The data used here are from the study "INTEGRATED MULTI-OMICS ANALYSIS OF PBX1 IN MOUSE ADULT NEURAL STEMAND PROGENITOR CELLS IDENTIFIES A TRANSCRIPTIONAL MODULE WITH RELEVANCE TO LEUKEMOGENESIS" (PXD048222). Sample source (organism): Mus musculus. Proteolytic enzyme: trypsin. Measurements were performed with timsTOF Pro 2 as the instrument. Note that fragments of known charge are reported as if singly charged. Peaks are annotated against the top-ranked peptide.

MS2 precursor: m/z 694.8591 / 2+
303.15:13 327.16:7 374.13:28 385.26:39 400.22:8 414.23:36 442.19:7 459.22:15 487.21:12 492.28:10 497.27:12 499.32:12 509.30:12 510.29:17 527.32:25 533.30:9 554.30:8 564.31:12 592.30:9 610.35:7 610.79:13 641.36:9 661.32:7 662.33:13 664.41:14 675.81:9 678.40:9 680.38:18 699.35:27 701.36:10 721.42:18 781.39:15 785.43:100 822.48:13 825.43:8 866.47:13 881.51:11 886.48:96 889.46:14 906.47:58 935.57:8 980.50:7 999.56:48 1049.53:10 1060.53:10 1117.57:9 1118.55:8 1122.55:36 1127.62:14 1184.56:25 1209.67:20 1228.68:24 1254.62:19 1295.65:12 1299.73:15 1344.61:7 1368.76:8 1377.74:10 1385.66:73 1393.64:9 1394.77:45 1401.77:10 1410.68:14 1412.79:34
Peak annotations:
y6	661.32
y10	1060.53
Possible sequences:
1. SQLSQALNGLSDR	tentative
2. TARASAGSMARGPR	speculative
Different peptides fit this precursor.